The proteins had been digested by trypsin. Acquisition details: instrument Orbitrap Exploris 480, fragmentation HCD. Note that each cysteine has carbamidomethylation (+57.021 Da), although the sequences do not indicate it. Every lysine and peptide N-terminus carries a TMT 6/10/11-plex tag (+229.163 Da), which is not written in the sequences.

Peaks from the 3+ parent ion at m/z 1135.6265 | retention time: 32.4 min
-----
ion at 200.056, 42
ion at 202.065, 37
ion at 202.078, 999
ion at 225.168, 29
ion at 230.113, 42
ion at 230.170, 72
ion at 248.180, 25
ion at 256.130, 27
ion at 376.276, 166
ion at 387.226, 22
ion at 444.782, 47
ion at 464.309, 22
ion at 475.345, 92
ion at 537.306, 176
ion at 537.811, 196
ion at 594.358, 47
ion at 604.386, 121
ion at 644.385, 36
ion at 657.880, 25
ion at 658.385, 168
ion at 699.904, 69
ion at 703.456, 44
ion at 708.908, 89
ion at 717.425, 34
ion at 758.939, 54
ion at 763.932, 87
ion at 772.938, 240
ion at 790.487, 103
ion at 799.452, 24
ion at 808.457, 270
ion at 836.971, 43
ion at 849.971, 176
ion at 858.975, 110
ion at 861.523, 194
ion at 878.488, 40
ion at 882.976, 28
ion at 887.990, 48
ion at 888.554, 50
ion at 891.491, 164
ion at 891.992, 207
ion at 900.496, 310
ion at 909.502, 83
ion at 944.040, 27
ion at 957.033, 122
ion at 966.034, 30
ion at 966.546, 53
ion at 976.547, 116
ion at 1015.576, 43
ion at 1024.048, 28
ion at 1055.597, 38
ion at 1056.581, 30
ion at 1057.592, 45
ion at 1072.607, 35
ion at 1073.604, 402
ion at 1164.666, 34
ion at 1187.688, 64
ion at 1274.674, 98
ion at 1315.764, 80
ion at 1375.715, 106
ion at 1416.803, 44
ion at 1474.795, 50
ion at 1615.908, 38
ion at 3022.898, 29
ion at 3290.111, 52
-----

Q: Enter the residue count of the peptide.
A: It has 26 residues.

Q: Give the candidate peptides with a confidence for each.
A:
1. KVSDADLQTQATTIVTSNPN[Deamidated]ASVEVK [0.99]

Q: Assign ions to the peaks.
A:
- 1073.604: y(8)
- 900.496: b(13)-H2O(2+)
- 808.457: b(11)(2+)
- 772.938: b(10)(2+)
- 537.811: b(6)(2+)
- 861.523: y(6)
- 537.306: y(8)(2+)
- 849.971: b(12)-H2O(2+)
- 658.385: b(8)(2+)
- 376.276: y(1)
- 957.033: b(14)-H2O(2+)
- 604.386: y(3)
- 976.547: y(7)
- 858.975: b(12)(2+)
- 1375.715: y(11)
- 790.487: y(5)
- 1274.674: y(10)
- 475.345: y(2)
- 708.908: b(9)(2+)
- 763.932: b(10)-H2O(2+)
- 909.502: b(13)(2+)
- 1315.764: b(8)
- 230.170: intact tag
- 699.904: b(9)-H2O(2+)
- 1187.688: b(7)
- 888.554: b(4)
- 1474.795: y(12)
- 594.358: b(7)(2+)
- 444.782: b(4)(2+)
- 1057.592: b(6)-NH3
- 1416.803: b(9)
- 703.456: y(4)
- 1015.576: b(15)(2+)
- 230.113: int. QT
- 1055.597: y(8)-H2O
- 1615.908: b(11)
- 966.034: b(14)(2+)
- 1056.581: y(8)-NH3
- 799.452: b(11)-H2O(2+)
- 387.226: int. ATTI